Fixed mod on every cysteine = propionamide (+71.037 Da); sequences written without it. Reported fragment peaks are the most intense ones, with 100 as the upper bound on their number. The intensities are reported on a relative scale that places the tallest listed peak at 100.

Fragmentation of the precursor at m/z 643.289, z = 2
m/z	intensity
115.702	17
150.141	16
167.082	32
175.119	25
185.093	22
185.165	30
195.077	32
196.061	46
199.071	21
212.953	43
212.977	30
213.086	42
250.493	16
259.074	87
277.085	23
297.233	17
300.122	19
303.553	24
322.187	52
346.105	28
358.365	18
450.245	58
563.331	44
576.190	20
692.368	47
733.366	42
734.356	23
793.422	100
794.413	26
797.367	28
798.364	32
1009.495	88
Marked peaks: y_1 at 175.12 | y_2 at 322.19 | y_3 at 450.25 | y_4 at 563.33 | y_5 at 692.37 | y_6 at 793.42 | y_8 at 1009.50 | b_2 at 277.09 | b_2-CH4SO at 213.09 | b_2-H2O at 259.07 | b_3-CH4SO at 300.12 | b_3-H2O at 346.11
Best candidate: EM(+15.99)SETELQFR
Posterior probability: 0.99
Modifications: oxidation on M2 | Elemental formula: C53H84N14O21S | Intensity explained: 53% | Taxon: Bos taurus | Observed mass: 1284.563 Da | Order taken from the database: E1-M2, S3-E4

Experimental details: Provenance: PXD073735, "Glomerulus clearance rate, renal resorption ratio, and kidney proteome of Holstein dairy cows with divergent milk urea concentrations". The sample originates from Bos taurus. Sample conditions: strain: German Holstein; material: kidney cortex and medulla; medium: total mixed ration, 15% crude protein. The proteins had been digested by trypsin. The mass spectrometer used for acquisition was Q Exactive HF.